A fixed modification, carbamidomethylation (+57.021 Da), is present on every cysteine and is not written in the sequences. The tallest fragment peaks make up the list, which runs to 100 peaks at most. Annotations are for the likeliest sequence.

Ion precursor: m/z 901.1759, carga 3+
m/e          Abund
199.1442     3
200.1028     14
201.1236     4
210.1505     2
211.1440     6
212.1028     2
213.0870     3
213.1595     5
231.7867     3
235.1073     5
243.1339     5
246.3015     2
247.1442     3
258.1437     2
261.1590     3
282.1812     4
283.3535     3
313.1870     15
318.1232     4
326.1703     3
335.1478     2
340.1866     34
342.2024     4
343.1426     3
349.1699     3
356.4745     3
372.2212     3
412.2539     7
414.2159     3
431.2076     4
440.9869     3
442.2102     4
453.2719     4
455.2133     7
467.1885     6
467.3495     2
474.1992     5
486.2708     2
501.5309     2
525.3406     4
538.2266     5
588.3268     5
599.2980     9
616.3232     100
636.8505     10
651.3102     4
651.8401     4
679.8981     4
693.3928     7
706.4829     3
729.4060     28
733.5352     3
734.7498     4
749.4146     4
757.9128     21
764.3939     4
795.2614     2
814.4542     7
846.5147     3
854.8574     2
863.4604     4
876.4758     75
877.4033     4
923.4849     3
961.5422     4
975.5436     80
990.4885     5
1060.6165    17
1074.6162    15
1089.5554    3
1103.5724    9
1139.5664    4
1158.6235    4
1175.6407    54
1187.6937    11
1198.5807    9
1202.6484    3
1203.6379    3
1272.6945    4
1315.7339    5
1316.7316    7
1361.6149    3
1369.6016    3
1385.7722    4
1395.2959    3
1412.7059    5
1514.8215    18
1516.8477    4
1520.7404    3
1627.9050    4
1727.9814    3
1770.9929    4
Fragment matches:
ion	m/z
y2+ +CR	335.1478
y5+ +PAL	616.3232
y6+ +L	729.4060
y7+ +F	876.4758
y8+ +V	975.5436
y9+ +V	1074.6162
y10+ +L	1187.6937
y11+ +E	1316.7316
y23++	1315.7339
b2+ +AQ	200.1028
b3+ +L	313.1870
b4+ +V	412.2539
b5+ +I	525.3406
b8+ +IAH	846.5147
b9+ +D	961.5422
b10+ +V	1060.6165
b11+ +D	1175.6407
b11++	588.3268
b12+ +P	1272.6945
b12++	636.8505
b13+ +I	1385.7722
b13++	693.3928
b14+ +E	1514.8215
b14++	757.9128
b15+ +L	1627.9050
b15++	814.4542
y2-NH3+	318.1232
y3-NH3+	431.2076
y5-NH3+	599.2980
b11-NH3+	1158.6235
VV internal	199.1442
PI internal	211.1440
DP internal	213.0870
LV internal	213.1595
IE internal	243.1339
VF internal	247.1442
FL internal	261.1590
LPA internal	282.1812
DPI internal	326.1703
PIE internal	340.1866
ELV internal	342.2024
PALC internal	442.2102
PIEL internal	453.2719
DPIE internal	455.2133
HDVD internal	467.1885
Putative peptide: AQLVIIAHDVDPIELVVFLPALCR
Confidence in the match: confident, 99%
Modified residues: only the fixed ones
Monoisotopic mass: 2700.5037 Da
Precursor error: +0.8 ppm
Matched intensity: 80%
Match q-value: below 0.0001
Precursor neutral mass: 2700.506 Da
Residues the ladder does not order: I6-H8, P20-L22, C23-R24

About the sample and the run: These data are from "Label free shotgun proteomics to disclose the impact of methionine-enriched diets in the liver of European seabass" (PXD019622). The analysed material came from Dicentrarchus labrax. Recorded for this sample: material: liver; time: 85 days of feeding. Protein cleavage by trypsin. Instrument used: Q Exactive.